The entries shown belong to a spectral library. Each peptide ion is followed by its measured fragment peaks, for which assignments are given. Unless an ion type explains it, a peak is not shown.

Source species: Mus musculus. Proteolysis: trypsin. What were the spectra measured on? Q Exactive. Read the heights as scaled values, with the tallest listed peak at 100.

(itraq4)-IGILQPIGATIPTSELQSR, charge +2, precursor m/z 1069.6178
145.1080 <16%> [intact tag] 171.1130 <3%> [internal GI]
175.1190 <11%> [y1] 183.1490 <8%> [internal PI-CO]
211.1440 <5%> [internal PI] 230.1980 <5%> [a1]
242.1500 <6%> [internal LQ] 258.1930 <10%> [b1]
262.1500 <4%> [y2] 268.1650 <6%> [internal PIG]
315.2150 <35%> [b2] 330.1660 <4%> [internal SEL]
339.2020 <6%> [internal LQP] 373.1830 <4%> [y3-NH3]
390.2090 <4%> [y3] 400.3040 <76%> [a3]
412.2540 <3%> [internal GILQ] 415.1810 <12%> [internal PTSE]
428.2980 <100%> [b3] 440.2500 <7%> [internal PIGAT]
503.2930 <17%> [y4] 513.3880 <11%> [a4]
528.2650 <8%> [internal PTSEL] 541.3830 <45%> [b4]
641.4460 <6%> [a5] 656.3230 <7%> [internal PTSELQ]
669.4420 <30%> [b5] 719.3690 <5%> [y6]
899.4630 <3%> [y8-H2O] 900.4430 <11%> [y8-NH3]
917.4680 <31%> [y8] 1030.5530 <9%> [y9]
1131.5990 <8%> [y10] 1202.6360 <4%> [y11]
1259.6600 <16%> [y12] 1372.7480 <5%> [y13]
1451.7841 <7%> [y14-H2O] 1469.7950 <48%> [y14]
1580.8280 <6%> [y15-NH3] 1597.8500 <7%> [y15]
1710.9351 <5%> [y16] 1711.9360 <5%> [y16 13C]
How sure: 99%

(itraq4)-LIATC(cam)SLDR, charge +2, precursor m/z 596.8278
112.0870 <5%> [imm(R-NH3)] 133.0430 <6%> [imm(C(cam))]
145.1090 <76%> [intact tag] 158.0920 <14%> [y1-NH3]
173.0920 <4%> [internal AT] 175.1190 <100%> [y1]
230.1980 <23%> [a1] 258.1930 <49%> [b1]
273.1200 <10%> [y2-NH3] 290.1460 <4%> [y2]
371.2770 <16%> [b2] 442.3150 <15%> [b3]
490.2600 <6%> [y4] 525.3540 <8%> [b4-H2O]
633.2640 <5%> [y5-NH3] 650.2930 <14%> [y5]
703.3970 <4%> [b5] 751.3400 <31%> [y6]
804.3650 <5%> [y7-H2O] 822.3780 <75%> [y7]
917.4500 <5%> [y8-H2O] 935.4630 <86%> [y8]
How sure: 99%